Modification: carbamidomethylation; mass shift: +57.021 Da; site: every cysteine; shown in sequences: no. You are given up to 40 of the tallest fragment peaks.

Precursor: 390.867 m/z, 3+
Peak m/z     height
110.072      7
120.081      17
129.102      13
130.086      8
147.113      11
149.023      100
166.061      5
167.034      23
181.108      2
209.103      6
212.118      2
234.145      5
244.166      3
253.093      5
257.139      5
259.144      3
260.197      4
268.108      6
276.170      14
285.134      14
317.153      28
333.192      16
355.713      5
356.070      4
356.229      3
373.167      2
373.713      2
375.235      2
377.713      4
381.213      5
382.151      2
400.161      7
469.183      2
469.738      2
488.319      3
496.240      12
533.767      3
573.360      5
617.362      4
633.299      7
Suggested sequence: SQSNHELLSR (good)
Modified residues: none
Chemical formula: C47H79N17O18
Intensity explained: 7%
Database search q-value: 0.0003
Species: Phaffia rhodozyma
Measured neutral mass: 1169.579 Da
Residues whose order the peaks leave open: S1-N4, L8-R10
Explained peaks: y3 375.235 | y4 488.319 | y5 617.362 | y6^2+ 377.713 | y8-NH3^2+ 469.738 | y9-NH3^2+ 533.767 | imm. H 110.072

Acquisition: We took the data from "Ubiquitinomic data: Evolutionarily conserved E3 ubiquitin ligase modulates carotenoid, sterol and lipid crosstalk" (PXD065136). Sample species: Phaffia rhodozyma. The sample: strain: CBS 6938; material: cells; time: 12 h culture; extract: K-ε-GG ubiquitin remnant peptide enrichment. Digest: trypsin. Spectra from Q Exactive HF-X, fragmentation method HCD.